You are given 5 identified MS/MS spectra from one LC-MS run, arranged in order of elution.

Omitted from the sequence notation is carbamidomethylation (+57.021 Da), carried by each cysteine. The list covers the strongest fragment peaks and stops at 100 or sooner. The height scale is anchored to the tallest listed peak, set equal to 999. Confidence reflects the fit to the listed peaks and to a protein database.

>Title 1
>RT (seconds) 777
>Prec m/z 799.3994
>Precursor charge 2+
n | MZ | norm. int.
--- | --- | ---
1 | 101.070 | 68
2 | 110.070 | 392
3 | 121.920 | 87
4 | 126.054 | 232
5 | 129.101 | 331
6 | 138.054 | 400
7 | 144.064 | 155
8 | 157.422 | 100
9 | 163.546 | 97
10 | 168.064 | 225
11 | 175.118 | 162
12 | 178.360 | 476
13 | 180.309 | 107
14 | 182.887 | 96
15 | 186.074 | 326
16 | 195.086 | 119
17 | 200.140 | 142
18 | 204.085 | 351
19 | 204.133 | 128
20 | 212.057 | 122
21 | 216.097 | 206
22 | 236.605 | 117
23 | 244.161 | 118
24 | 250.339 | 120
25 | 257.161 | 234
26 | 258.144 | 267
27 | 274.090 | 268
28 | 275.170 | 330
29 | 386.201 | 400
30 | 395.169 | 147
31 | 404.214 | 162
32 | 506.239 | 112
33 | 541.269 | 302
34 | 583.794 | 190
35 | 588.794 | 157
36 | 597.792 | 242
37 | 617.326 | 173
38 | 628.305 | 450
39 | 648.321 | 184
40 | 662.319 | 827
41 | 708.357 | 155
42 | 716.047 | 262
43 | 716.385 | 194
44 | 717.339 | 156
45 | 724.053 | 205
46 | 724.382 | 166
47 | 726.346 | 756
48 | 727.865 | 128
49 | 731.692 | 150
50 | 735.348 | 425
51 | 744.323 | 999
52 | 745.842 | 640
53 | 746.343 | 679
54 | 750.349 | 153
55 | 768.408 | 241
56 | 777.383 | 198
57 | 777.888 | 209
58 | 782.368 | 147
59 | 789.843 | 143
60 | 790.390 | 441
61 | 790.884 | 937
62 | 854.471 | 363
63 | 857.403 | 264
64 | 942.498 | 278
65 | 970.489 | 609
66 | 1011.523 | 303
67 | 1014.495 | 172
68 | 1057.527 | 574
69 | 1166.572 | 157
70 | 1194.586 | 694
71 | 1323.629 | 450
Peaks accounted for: y2 (275.170), y3 (404.214), y4 (541.269), y5 (628.305), y7 (854.471), b2 (216.097), b6 (744.323), b7 (857.403), b8 (970.489), b9 (1057.527), b10 (1194.586), b10^2+ (597.792), b11 (1323.629), b11^2+ (662.319), b12^2+ (726.346), y1-H2O (129.101), y2-H2O (257.161), y2-NH3 (258.144), y3-H2O (386.201), b10-H2O^2+ (588.794), b12-H2O^2+ (717.339), a8 (942.498), p-H2O^2+ (790.390), p-NH3^2+ (790.884), int. HEQ (395.169), imm(Q) (101.070), imm(H) (110.070)
Likeliest peptide: TNREQDLLSHEQK [confident]
Mass error: -0.8 ppm

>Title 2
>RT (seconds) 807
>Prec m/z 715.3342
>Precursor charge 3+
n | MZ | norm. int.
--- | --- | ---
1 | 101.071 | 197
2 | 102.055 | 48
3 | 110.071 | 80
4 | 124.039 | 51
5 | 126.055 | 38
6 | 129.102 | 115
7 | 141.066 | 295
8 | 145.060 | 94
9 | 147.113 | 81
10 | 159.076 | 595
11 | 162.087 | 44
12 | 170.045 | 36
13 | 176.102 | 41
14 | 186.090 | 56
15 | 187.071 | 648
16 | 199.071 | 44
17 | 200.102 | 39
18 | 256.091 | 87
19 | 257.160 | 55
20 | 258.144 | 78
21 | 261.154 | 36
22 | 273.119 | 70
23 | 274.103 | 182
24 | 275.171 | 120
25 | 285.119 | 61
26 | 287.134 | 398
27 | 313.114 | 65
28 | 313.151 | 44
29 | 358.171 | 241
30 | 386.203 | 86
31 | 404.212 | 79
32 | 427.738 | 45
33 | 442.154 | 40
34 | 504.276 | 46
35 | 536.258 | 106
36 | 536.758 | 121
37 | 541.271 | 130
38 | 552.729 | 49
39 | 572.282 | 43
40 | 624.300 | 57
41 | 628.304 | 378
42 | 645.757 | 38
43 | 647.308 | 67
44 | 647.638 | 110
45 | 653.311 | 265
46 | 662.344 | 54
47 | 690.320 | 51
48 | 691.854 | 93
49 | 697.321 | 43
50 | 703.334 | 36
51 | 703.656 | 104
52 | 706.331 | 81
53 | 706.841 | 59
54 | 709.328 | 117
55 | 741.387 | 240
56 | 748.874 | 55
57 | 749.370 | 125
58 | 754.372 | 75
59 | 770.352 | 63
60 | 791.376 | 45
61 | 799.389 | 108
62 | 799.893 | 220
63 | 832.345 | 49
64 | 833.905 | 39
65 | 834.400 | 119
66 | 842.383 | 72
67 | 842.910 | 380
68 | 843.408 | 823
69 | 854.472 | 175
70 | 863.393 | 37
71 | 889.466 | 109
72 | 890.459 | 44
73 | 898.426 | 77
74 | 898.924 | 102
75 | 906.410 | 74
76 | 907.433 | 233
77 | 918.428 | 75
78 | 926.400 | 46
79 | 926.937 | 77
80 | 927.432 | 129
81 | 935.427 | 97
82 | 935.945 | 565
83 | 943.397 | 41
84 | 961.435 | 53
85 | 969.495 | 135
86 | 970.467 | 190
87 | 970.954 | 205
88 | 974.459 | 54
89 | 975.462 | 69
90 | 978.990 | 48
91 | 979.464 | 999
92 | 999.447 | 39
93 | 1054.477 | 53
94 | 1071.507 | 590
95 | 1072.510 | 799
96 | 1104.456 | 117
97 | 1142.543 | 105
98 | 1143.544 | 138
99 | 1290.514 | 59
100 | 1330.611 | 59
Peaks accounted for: y1 (147.113), y2 (275.171), y3 (404.212), y4 (541.271), y5 (628.304), y6 (741.387), y7 (854.472), y7^2+ (427.738), y8 (969.495), y11^2+ (691.854), y12^2+ (749.370), y13^2+ (799.893), y14^2+ (843.408), y15^2+ (907.433), y16^2+ (935.945), y16^3+ (624.300), y17^2+ (979.464), y17^3+ (653.311), b2 (187.071), b3 (274.103), b12 (1290.514), b12^2+ (645.757), b18^2+ (999.447), y1-H2O (129.102), y2-H2O (257.160), y2-NH3 (258.144), y3-H2O (386.203), y13-NH3^2+ (791.376), y14-H2O^2+ (834.400), y15-H2O^2+ (898.426), y15-NH3^2+ (898.924), y16-H2O^2+ (926.937), y16-NH3^2+ (927.432), y17-H2O^2+ (970.467), y17-NH3^2+ (970.954), b3-H2O (256.091), b4-H2O (313.114), b5-NH3 (442.154), b17-H2O^2+ (926.400), a2 (159.076), p-H2O^3+ (709.328), int. SG (145.060), int. SGQ (273.119), imm(Q) (101.071), imm(E) (102.055), imm(H) (110.071)
Likeliest peptide: GESGQSTN[+0.9840]REQDLLSHEQK [fairly confident]; or GESGQ[+0.9840]STNREQDLLSHEQK [doubtful]
Same sequence; the site is what is uncertain.
Mass error: +1.4 ppm

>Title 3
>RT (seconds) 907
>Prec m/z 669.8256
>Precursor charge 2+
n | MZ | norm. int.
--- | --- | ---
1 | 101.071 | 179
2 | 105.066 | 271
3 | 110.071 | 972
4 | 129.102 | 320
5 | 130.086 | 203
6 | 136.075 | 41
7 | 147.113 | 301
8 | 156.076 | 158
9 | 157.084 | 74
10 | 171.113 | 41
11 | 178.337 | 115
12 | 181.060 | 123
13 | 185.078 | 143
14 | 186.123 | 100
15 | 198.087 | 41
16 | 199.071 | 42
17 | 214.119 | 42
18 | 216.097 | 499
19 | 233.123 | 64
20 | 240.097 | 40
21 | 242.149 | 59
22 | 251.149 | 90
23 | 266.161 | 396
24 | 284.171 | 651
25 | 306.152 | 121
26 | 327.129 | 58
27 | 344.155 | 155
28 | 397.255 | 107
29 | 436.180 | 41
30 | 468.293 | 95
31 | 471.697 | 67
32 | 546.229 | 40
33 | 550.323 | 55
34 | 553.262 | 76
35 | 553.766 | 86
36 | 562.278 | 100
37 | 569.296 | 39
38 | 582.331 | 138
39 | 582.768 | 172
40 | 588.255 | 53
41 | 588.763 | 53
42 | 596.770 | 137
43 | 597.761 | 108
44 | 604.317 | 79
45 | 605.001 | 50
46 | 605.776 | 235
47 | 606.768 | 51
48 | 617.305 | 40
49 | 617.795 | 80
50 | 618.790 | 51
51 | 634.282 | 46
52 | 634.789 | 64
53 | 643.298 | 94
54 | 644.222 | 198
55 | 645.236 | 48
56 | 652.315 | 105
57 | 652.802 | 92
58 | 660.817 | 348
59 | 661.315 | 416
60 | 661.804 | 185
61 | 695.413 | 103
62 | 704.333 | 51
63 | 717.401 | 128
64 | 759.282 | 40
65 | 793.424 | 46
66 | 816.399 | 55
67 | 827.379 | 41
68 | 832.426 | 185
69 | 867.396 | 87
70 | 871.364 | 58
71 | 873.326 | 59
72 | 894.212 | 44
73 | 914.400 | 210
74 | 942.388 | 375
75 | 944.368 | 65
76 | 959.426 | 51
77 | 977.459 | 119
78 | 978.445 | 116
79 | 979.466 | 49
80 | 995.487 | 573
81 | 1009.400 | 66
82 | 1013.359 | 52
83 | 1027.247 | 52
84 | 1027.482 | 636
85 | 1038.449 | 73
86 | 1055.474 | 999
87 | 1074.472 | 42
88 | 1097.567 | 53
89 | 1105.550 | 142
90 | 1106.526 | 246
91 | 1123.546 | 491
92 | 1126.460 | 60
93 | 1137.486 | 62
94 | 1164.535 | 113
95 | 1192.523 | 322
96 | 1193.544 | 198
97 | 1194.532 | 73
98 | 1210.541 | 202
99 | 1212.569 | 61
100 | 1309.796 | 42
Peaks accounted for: y1 (147.113), y2 (284.171), y3 (397.255), y4 (468.293), y5 (582.331), y6 (695.413), y7 (832.426), y8 (995.487), y9 (1123.546), y9^2+ (562.278), b2 (216.097), b3 (344.155), b5 (644.222), b7 (871.364), b8 (942.388), b9 (1055.474), b10 (1192.523), b10^2+ (596.770), y1-H2O (129.102), y1-NH3 (130.086), y2-H2O (266.161), y9-H2O (1105.550), y9-NH3 (1106.526), y9-NH3^2+ (553.766), y10-H2O^2+ (617.305), y10-NH3^2+ (617.795), b2-H2O (198.087), b2-NH3 (199.071), b3-NH3 (327.129), b9-NH3 (1038.449), b10-NH3^2+ (588.255), a8 (914.400), a9 (1027.482), a10 (1164.535), p-H2O^2+ (660.817), p-NH3^2+ (661.315), int. LH (251.149), int. D[+21.9819]LNA (436.180), imm(Q) (101.071), imm(H) (110.071), imm(Y) (136.075)
Likeliest peptide: SQQYDLNALHK + a sodium ion in place of a proton (+21.982 Da) (site open) [fairly confident]

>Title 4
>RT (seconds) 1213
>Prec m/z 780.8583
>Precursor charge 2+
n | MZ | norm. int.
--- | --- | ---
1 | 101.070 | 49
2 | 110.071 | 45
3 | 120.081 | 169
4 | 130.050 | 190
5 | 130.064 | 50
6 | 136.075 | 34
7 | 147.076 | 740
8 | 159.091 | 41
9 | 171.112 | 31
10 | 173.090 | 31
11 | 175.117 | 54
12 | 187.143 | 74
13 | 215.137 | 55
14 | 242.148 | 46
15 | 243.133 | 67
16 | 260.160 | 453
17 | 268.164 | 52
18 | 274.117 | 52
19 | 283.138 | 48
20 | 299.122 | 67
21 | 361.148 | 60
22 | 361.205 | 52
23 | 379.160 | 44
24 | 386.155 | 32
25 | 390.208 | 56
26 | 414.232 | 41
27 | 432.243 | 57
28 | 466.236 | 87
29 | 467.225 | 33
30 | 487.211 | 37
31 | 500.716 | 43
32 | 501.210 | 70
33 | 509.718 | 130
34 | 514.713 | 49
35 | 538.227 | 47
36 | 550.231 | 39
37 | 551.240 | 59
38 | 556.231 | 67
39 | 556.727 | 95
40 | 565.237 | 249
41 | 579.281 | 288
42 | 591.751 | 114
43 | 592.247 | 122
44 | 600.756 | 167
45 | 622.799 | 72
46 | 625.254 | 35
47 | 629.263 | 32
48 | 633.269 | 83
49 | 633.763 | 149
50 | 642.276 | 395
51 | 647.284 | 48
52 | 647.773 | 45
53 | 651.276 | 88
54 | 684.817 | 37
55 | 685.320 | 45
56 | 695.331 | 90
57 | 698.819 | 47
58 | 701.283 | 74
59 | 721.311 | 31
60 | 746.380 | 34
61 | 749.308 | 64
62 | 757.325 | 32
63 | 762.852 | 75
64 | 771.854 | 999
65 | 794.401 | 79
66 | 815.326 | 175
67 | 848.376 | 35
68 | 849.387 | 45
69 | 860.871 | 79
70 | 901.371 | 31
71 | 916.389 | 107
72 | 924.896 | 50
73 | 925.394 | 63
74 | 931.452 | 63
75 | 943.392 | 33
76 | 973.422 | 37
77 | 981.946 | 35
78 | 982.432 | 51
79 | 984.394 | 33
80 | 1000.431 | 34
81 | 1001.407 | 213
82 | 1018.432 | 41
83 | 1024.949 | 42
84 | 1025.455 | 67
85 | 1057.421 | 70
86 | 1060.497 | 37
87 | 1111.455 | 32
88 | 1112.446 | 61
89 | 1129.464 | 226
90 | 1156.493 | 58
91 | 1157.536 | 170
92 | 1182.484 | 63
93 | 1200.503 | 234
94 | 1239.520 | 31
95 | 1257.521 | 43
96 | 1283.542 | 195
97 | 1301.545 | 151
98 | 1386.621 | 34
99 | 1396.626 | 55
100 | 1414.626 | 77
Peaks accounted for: y1 (147.076), y2 (260.160), y3 (361.205), y4 (432.243), y6 (746.380), b5 (538.227), b6 (701.283), b7 (815.326), b8 (1001.407), b8^2+ (501.210), b9 (1129.464), b9^2+ (565.237), b10 (1200.503), b10^2+ (600.756), b11 (1301.545), b11^2+ (651.276), b12 (1414.626), y1-NH3 (130.050), y2-H2O (242.148), y2-NH3 (243.133), y4-H2O (414.232), b8-NH3 (984.394), b9-H2O (1111.455), b9-NH3 (1112.446), b9-H2O^2+ (556.231), b9-NH3^2+ (556.727), b10-H2O (1182.484), b10-H2O^2+ (591.751), b10-NH3^2+ (592.247), b11-H2O (1283.542), b11-H2O^2+ (642.276), b12-H2O (1396.626), b12-H2O^2+ (698.819), a2 (171.112), p-H2O^2+ (771.854), int. AT (173.090), int. TL-CO (187.143), int. TL (215.137), imm(Q) (101.070), imm(H) (110.071), imm(Y) (136.075), imm(W) (159.091)
Likeliest peptide: TPSDHYNWQATLQ [confident]
Mass error: +1.0 ppm

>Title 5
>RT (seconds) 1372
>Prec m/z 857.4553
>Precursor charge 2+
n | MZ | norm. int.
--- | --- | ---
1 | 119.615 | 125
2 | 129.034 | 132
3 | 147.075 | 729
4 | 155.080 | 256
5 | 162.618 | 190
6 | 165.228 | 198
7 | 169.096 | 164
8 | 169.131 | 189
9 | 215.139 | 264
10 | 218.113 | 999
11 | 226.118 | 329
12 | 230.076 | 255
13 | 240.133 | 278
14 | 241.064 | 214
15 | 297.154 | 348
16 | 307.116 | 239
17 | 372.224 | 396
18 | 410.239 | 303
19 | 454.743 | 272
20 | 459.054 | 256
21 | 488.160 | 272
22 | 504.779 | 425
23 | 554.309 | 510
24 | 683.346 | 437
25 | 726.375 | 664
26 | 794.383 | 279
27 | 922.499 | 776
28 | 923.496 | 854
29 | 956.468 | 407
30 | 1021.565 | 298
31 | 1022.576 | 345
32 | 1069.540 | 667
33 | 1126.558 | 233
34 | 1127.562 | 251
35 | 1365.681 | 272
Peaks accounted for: y1 (147.075), y2 (218.113), b2 (230.076), b4 (488.160), b8 (956.468), b9 (1069.540), b10 (1126.558), b13-H2O (1365.681), b13-H2O^2+ (683.346), b10 iso1 (1127.562)
Likeliest peptide: NDEELNKLLGGVTIAQ [fairly confident]
Mass error: +0.9 ppm

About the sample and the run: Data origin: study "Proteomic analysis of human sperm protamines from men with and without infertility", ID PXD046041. The sample was obtained from Homo sapiens. The sample was digested using trypsin. Spectrometer: Orbitrap Fusion Lumos.